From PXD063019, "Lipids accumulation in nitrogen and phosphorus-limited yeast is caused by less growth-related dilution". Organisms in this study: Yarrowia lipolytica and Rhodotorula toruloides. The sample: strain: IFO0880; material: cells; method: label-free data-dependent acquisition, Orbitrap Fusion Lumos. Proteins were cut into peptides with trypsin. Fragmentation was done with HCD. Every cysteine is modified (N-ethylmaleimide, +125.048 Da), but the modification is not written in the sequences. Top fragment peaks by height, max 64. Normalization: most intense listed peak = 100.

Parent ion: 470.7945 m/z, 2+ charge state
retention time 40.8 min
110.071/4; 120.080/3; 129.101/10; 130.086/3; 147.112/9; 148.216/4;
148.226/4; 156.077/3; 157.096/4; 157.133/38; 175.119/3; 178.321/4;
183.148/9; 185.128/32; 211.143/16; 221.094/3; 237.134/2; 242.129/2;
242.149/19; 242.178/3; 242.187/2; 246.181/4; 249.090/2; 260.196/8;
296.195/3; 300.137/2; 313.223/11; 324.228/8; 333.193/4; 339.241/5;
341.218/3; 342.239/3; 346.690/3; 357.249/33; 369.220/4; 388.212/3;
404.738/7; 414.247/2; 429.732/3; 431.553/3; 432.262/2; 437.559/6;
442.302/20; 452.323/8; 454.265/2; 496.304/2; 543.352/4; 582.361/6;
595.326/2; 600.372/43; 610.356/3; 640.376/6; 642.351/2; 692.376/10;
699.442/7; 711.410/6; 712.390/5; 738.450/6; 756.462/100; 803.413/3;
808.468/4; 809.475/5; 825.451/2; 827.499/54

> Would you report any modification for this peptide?
No.

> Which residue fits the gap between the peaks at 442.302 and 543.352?
Gap 101.050: threonine (T), residue mass 101.048.

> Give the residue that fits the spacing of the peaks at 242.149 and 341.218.
The distance between the peaks is 99.069, which fits the residue mass of valine (V), 99.068.

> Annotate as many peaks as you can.
| m/z | ion |
|---|---|
| 129.10 | y1-H2O |
| 130.09 | y1-NH3 |
| 147.11 | y1 |
| 157.10 | GV internal |
| 157.13 | a2 |
| 185.13 | b2 |
| 242.15 | b3 |
| 246.18 | y2 |
| 296.20 | PVV internal |
| 313.22 | a4 |
| 341.22 | b4 |
| 414.25 | y9++ |
| 442.30 | y4 |
| 543.35 | y5 |
| 582.36 | y6-H2O |
| 600.37 | y6 |
| 699.44 | y7 |
| 738.45 | y8-H2O |
| 756.46 | y8 |
| 827.50 | y9 |

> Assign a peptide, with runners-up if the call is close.
1. IAGVGTPVVK	high
Likely co-fragmented peptide: MPAGLTPPR, 2+, precursor 470.26. Ions: y1 175.12, b3 300.14, y6 640.38, y7 711.41, y8 808.47